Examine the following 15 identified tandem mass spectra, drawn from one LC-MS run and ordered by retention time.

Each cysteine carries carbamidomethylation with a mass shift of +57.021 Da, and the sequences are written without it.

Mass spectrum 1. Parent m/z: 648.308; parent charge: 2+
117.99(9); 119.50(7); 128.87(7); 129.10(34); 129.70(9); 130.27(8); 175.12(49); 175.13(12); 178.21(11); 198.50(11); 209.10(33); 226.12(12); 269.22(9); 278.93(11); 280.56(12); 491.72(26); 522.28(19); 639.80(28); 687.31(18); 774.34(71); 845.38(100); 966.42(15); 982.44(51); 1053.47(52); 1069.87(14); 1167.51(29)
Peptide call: KNAHASYYADR
ID confidence: 99%
Molecular formula: C56H82N18O18
Calculated monoisotopic mass: 1294.6054 Da
Explained intensity: 74%
Stretches of unproven order: Y7-D10
Labelled peaks: 175.12 = y1 | 687.31 = y5 | 774.34 = y6 | 845.38 = y7 | 982.44 = y8 | 491.72 = y8 2+ | 1053.47 = y9 | 1167.51 = y10 | 522.28 = b5 | 226.12 = b2-NH3 | 639.80 = prec-NH3 2+ | 209.10 = AH internal

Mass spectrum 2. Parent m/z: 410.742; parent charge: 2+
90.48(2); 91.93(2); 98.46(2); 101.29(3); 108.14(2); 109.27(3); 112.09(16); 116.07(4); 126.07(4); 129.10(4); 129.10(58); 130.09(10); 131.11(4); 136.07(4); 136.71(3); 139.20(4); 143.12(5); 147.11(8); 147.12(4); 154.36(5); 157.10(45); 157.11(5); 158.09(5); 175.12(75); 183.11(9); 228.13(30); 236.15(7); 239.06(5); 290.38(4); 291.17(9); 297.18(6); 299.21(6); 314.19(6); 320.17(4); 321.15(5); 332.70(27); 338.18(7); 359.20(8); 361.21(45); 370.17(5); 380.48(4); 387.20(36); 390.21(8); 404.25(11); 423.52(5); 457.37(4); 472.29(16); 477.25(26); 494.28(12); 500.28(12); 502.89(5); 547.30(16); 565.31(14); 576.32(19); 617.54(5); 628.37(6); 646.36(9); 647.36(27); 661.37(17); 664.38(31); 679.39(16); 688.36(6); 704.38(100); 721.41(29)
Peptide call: VGAVYRR
ID confidence: 95%
Molecular formula: C36H61N13O9
Calculated monoisotopic mass: 819.4715 Da
Explained intensity: 61%
Stretches of unproven order: Y5-R6
Labelled peaks: 175.12 = y1 | 494.28 = y3 | 297.18 = y4 2+ | 332.70 = y5 2+ | 721.41 = y6 | 361.21 = y6 2+ | 157.10 = b2 | 228.13 = b3 | 646.36 = b6 | 157.11 = y1-H2O | 158.09 = y1-NH3 | 314.19 = y2-NH3 | 477.25 = y3-NH3 | 576.32 = y4-NH3 | 647.36 = y5-NH3 | 704.38 = y6-NH3 | 129.10 = a2 | 320.17 = YR internal | 112.09 = R-NH3 immonium | 136.07 = Y immonium

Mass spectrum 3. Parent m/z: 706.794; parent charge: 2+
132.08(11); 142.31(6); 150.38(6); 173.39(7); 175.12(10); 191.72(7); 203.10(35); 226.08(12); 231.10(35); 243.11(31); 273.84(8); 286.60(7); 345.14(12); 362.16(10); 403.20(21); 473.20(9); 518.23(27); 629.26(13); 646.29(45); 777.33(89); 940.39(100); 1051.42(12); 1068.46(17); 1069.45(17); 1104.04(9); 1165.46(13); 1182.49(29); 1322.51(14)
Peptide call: TENQYMQDNNR
ID confidence: 99%
Molecular formula: C55H85N19O23S
Calculated monoisotopic mass: 1411.5786 Da
Explained intensity: 84%
Stretches of unproven order: T1-E2
Labelled peaks: 175.12 = y1 | 403.20 = y3 | 518.23 = y4 | 646.29 = y5 | 777.33 = y6 | 940.39 = y7 | 1068.46 = y8 | 1182.49 = y9 | 231.10 = b2 | 345.14 = b3 | 473.20 = b4 | 629.26 = y5-NH3 | 1051.42 = y8-NH3 | 1165.46 = y9-NH3 | 203.10 = a2 | 243.11 = NQ internal | 1069.45 = y8 iso1

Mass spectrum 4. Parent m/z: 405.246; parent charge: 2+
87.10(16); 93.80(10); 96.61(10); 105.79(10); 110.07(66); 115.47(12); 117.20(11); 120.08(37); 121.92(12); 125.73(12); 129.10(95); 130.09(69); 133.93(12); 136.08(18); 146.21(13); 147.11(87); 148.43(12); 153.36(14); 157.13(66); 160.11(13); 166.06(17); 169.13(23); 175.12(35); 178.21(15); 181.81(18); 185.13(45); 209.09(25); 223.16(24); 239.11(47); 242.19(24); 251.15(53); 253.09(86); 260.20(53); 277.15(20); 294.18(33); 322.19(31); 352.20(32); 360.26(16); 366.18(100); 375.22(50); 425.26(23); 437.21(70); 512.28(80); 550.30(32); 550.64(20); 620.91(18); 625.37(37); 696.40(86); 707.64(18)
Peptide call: IALHDLK
ID confidence: 99%
Molecular formula: C37H64N10O10
Calculated monoisotopic mass: 808.4807 Da
Explained intensity: 57%
Stretches of unproven order: none
Labelled peaks: 147.11 = y1 | 260.20 = y2 | 375.22 = y3 | 512.28 = y4 | 625.37 = y5 | 696.40 = y6 | 185.13 = b2 | 550.30 = b5 | 129.10 = y1-H2O | 130.09 = y1-NH3 | 242.19 = y2-H2O | 157.13 = a2 | 322.19 = ALH internal | 366.18 = LHD internal | 437.21 = ALHD internal | 110.07 = H immonium

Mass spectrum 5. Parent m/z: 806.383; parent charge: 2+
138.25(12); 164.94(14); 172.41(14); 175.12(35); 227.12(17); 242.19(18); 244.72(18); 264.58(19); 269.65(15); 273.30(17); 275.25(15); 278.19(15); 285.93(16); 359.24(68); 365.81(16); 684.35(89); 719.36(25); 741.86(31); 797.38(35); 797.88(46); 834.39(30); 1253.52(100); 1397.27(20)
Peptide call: EDLTYRDTSGDIAR
ID confidence: 90%
Molecular formula: C66H106N20O27
Calculated monoisotopic mass: 1610.7536 Da
Explained intensity: 67%
Stretches of unproven order: L3-R6, T8-D11, I12-A13
Labelled peaks: 175.12 = y1 | 359.24 = y3 | 719.36 = y7 | 834.39 = y8 | 684.35 = y12 2+ | 741.86 = y13 2+ | 1253.52 = b11 | 797.38 = prec-H2O 2+ | 797.88 = prec-H2O 2+ iso1

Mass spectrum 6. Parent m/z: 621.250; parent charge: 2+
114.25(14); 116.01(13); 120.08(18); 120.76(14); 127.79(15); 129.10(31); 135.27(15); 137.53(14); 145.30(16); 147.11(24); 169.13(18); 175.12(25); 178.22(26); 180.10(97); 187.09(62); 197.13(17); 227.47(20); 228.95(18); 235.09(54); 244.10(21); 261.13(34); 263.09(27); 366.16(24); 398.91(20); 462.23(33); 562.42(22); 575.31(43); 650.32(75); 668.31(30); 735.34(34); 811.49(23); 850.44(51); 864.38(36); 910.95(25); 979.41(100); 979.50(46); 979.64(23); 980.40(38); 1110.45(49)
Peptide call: MMDECLESAR
ID confidence: 99%
Molecular formula: C47H80N14O19S3
Calculated monoisotopic mass: 1240.4886 Da
Explained intensity: 32%
Stretches of unproven order: E7-A9
Labelled peaks: 175.12 = y1 | 462.23 = y4 | 575.31 = y5 | 735.34 = y6 | 864.38 = y7 | 979.41 = y8 | 1110.45 = y9 | 263.09 = b2 | 235.09 = a2

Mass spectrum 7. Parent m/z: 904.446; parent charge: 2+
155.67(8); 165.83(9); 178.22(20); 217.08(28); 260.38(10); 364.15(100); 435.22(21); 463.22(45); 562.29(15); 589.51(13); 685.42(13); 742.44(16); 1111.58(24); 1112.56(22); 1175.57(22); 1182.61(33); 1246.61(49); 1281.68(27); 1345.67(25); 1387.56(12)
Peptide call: TDFVVAGDNM(ox)GPAKLEK
ID confidence: 90%
Molecular formula: C78H126N20O27S
Calculated monoisotopic mass: 1806.8822 Da
Explained intensity: 82%
Stretches of unproven order: T1-D2, G7-M10, P12-K17
Labelled peaks: 685.42 = y6 | 742.44 = y7 | 1175.57 = y11 | 1246.61 = y12 | 1345.67 = y13 | 217.08 = b2 | 364.15 = b3 | 463.22 = b4 | 562.29 = b5 | 1111.58 = y11-CH4SO | 1182.61 = y12-CH4SO | 1281.68 = y13-CH4SO | 435.22 = a4

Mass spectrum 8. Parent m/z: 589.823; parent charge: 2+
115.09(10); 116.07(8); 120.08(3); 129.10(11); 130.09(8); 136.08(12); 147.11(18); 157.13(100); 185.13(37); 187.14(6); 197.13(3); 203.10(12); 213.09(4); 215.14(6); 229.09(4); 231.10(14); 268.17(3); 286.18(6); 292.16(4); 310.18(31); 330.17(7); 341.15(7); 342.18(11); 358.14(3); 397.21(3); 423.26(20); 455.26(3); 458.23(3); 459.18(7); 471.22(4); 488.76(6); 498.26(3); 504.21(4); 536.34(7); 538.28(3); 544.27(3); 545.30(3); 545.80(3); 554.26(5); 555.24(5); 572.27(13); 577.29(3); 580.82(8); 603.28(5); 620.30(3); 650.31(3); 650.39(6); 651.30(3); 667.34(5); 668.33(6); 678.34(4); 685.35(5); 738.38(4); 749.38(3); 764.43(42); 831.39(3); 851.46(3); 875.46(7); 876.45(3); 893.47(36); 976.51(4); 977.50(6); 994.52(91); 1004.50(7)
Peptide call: ALTENNLLYK
ID confidence: 99%
Molecular formula: C53H87N13O17
Calculated monoisotopic mass: 1177.6343 Da
Explained intensity: 82%
Stretches of unproven order: A1-L2
Labelled peaks: 147.11 = y1 | 310.18 = y2 | 423.26 = y3 | 536.34 = y4 | 650.39 = y5 | 764.43 = y6 | 893.47 = y7 | 994.52 = y8 | 185.13 = b2 | 286.18 = b3 | 129.10 = y1-H2O | 130.09 = y1-NH3 | 292.16 = y2-H2O | 875.46 = y7-H2O | 876.45 = y7-NH3 | 976.51 = y8-H2O | 977.50 = y8-NH3 | 488.76 = y8-H2O 2+ | 545.30 = y9-H2O 2+ | 268.17 = b3-H2O | 397.21 = b4-H2O | 738.38 = b7-H2O | 851.46 = b8-H2O | 157.13 = a2 | 580.82 = prec-H2O 2+ | 187.14 = LT-CO internal | 197.13 = LT-H2O internal | 203.10 = TE-CO internal | 213.09 = TE-H2O internal | 215.14 = LT internal | 229.09 = NN internal | 231.10 = TE internal | 342.18 = NNL internal | 358.14 = ENN internal | 455.26 = NNLL internal | 459.18 = TENN internal | 471.22 = ENNL internal | 136.08 = Y immonium | 545.80 = y9-H2O 2+ iso1

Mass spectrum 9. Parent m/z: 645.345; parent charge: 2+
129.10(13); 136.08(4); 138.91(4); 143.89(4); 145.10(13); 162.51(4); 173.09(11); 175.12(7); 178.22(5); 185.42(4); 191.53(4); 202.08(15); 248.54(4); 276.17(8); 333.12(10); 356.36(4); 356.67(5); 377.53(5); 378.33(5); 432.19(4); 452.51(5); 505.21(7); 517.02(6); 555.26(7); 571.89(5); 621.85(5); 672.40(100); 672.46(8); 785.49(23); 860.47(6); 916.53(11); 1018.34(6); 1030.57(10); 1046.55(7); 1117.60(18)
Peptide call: TASNMLPSTVIR
ID confidence: 99%
Molecular formula: C54H96N16O18S
Calculated monoisotopic mass: 1288.6809 Da
Explained intensity: 63%
Stretches of unproven order: T1-A2, P7-I11
Labelled peaks: 175.12 = y1 | 672.40 = y6 | 785.49 = y7 | 916.53 = y8 | 1030.57 = y9 | 1117.60 = y10 | 173.09 = b2 | 505.21 = b5 | 145.10 = a2 | 202.08 = SN internal | 333.12 = SNM internal

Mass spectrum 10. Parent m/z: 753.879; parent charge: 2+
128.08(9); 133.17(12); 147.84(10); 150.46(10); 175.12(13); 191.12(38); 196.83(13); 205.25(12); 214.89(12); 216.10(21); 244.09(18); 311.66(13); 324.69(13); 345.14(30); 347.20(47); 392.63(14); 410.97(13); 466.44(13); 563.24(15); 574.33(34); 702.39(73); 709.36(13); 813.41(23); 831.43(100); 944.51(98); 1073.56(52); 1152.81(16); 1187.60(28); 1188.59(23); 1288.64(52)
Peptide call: AFTNELEQQVTAR
ID confidence: 99%
Molecular formula: C64H103N19O23
Calculated monoisotopic mass: 1505.7474 Da
Explained intensity: 78%
Stretches of unproven order: A1-F2, Q9-V10, T11-A12
Labelled peaks: 175.12 = y1 | 347.20 = y3 | 574.33 = y5 | 702.39 = y6 | 831.43 = y7 | 944.51 = y8 | 1073.56 = y9 | 1187.60 = y10 | 1288.64 = y11 | 563.24 = b5 | 813.41 = y7-H2O | 709.36 = y12-H2O 2+ | 191.12 = a2 | 216.10 = TN internal | 244.09 = NE internal | 345.14 = TNE internal

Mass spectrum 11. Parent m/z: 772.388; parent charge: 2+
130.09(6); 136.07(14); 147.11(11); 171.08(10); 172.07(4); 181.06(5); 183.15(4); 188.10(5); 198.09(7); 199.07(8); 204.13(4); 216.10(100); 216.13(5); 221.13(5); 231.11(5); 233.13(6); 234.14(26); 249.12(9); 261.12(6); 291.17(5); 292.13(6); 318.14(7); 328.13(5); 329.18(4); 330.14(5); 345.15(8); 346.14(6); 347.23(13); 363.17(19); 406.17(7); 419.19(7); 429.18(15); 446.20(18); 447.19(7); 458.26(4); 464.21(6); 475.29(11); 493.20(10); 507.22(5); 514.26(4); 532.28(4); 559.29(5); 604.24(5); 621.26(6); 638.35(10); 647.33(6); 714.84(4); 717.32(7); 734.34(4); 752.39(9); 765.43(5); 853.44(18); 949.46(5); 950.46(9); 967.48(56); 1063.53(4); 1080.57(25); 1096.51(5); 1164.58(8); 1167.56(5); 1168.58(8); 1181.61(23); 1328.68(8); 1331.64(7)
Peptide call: TNFTINTNYQISK
ID confidence: 99%
Molecular formula: C68H106N18O23
Calculated monoisotopic mass: 1542.7678 Da
Explained intensity: 78%
Stretches of unproven order: T1-N2
Labelled peaks: 147.11 = y1 | 234.14 = y2 | 347.23 = y3 | 475.29 = y4 | 638.35 = y5 | 752.39 = y6 | 853.44 = y7 | 967.48 = y8 | 1080.57 = y9 | 1181.61 = y10 | 1328.68 = y11 | 216.10 = b2 | 363.17 = b3 | 464.21 = b4 | 130.09 = y1-NH3 | 216.13 = y2-H2O | 458.26 = y4-NH3 | 949.46 = y8-H2O | 950.46 = y8-NH3 | 1063.53 = y9-NH3 | 532.28 = y9-NH3 2+ | 1164.58 = y10-NH3 | 198.09 = b2-H2O | 199.07 = b2-NH3 | 345.15 = b3-H2O | 346.14 = b3-NH3 | 446.20 = b4-H2O | 447.19 = b4-NH3 | 559.29 = b5-H2O | 188.10 = a2 | 221.13 = FT-CO internal | 231.11 = FT-H2O internal | 249.12 = FT internal | 292.13 = YQ internal | 329.18 = TIN internal | 330.14 = NTN internal | 406.17 = NYQ internal | 493.20 = NTNY internal | 507.22 = TNYQ internal | 136.07 = Y immonium

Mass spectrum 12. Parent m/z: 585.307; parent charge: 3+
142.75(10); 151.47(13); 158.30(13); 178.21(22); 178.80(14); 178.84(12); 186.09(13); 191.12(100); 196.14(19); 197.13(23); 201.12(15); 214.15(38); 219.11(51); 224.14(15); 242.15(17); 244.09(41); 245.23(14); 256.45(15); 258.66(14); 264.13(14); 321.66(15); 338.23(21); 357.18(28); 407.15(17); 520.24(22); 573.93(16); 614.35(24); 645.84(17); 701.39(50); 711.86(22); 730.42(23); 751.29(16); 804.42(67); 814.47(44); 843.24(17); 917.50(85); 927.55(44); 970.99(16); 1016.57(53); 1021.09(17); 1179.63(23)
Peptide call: AFLDQYVIGQDQTKK
ID confidence: 90%
Molecular formula: C79H124N20O25
Calculated monoisotopic mass: 1752.9046 Da
Explained intensity: 44%
Stretches of unproven order: A1-F2, D4-Q5, G9-K15
Labelled peaks: 804.42 = y7 | 917.50 = y8 | 1016.57 = y9 | 1179.63 = y10 | 711.86 = y12 2+ | 219.11 = b2 | 645.84 = y11-NH3 2+ | 191.12 = a2 | 357.18 = LDQ internal | 407.15 = DQY internal | 520.24 = LDQY internal

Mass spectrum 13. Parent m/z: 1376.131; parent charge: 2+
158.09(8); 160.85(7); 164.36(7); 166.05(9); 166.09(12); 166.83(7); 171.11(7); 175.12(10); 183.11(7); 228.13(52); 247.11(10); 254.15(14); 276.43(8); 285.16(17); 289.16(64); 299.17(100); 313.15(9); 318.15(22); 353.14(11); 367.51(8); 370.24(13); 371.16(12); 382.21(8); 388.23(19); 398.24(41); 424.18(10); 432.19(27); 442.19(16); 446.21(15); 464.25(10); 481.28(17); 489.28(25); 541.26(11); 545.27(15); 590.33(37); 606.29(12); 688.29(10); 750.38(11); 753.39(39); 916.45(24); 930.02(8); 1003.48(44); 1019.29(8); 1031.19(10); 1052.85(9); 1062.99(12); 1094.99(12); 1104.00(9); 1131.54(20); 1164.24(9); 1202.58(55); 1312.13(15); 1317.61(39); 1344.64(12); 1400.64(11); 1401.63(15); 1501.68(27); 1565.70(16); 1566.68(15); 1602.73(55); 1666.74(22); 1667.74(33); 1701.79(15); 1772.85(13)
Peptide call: INAVM(ox)PDGTAVTTM(ox)DAQSYYTTVGGR
ID confidence: 99%
Molecular formula: C115H183N31O43S2
Calculated monoisotopic mass: 2750.2527 Da
Explained intensity: 77%
Stretches of unproven order: I1-N2, P6-V11, T13-M14
Labelled peaks: 175.12 = y1 | 289.16 = y3 | 388.23 = y4 | 489.28 = y5 | 590.33 = y6 | 753.39 = y7 | 916.45 = y8 | 1003.48 = y9 | 1131.54 = y10 | 1202.58 = y11 | 1317.61 = y12 | 1565.70 = y14 | 1666.74 = y15 | 1104.00 = y21 2+ | 228.13 = b2 | 299.17 = b3 | 398.24 = b4 | 545.27 = b5 | 158.09 = y1-NH3 | 1400.64 = y13-CH4SO | 1501.68 = y14-CH4SO | 1602.73 = y15-CH4SO | 1772.85 = y17-CH4SO | 1094.99 = y21-H2O 2+ | 481.28 = b5-CH4SO | 370.24 = a4 | 171.11 = AV internal | 247.11 = VM(ox) internal | 285.16 = NAV internal | 318.15 = AVM(ox) internal | 371.16 = PDGT internal | 432.19 = NAVM(ox) internal | 442.19 = PDGTA internal | 541.26 = PDGTAV internal | 1401.63 = y13-CH4SO iso1 | 1667.74 = y15 iso1

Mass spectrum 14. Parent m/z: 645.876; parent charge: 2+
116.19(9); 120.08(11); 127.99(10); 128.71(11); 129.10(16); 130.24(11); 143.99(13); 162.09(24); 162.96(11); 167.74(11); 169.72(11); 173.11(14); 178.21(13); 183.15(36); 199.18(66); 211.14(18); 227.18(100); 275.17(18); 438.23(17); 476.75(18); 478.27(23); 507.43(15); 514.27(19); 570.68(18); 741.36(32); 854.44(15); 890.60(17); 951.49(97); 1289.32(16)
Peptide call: LLLPLTMASFGK
ID confidence: 90%
Molecular formula: C61H103N13O15S
Calculated monoisotopic mass: 1289.7417 Da
Explained intensity: 62%
Stretches of unproven order: T6-A8, S9-K12
Labelled peaks: 438.23 = y4 | 741.36 = y7 | 854.44 = y8 | 951.49 = y9 | 227.18 = b2 | 129.10 = y1-H2O | 199.18 = a2 | 183.15 = LP-CO internal | 211.14 = LP internal | 514.27 = PLTMA internal | 120.08 = F immonium

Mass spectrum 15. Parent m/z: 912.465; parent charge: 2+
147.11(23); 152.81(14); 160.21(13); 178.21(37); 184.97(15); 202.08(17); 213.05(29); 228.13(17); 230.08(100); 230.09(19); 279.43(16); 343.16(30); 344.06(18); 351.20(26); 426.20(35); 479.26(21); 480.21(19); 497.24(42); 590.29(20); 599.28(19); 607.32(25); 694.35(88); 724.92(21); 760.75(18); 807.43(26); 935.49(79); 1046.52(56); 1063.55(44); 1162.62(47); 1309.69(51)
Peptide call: DNLTAFVQGAISQQGFK
ID confidence: 99%
Molecular formula: C81H126N22O26
Calculated monoisotopic mass: 1822.9214 Da
Explained intensity: 79%
Stretches of unproven order: D1-N2, T4-A5, G9-A10, G15-F16
Labelled peaks: 147.11 = y1 | 351.20 = y3 | 479.26 = y4 | 607.32 = y5 | 694.35 = y6 | 807.43 = y7 | 935.49 = y9 | 1063.55 = y10 | 1162.62 = y11 | 1309.69 = y12 | 230.08 = b2 | 343.16 = b3 | 590.29 = y5-NH3 | 1046.52 = y10-NH3 | 213.05 = b2-NH3 | 426.20 = b4-H2O | 497.24 = b5-H2O | 202.08 = a2 | 228.13 = NL internal

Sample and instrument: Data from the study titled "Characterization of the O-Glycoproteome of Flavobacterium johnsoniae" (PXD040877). The sample was sourced from Flavobacterium johnsoniae UW101. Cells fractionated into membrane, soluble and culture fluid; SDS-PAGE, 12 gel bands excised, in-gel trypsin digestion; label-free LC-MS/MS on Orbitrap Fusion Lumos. Conditions of this sample: strain: UW101; extract: SDS-PAGE gel bands, trypsin digest. The sample was digested using trypsin. The instrument used was Orbitrap Fusion Lumos.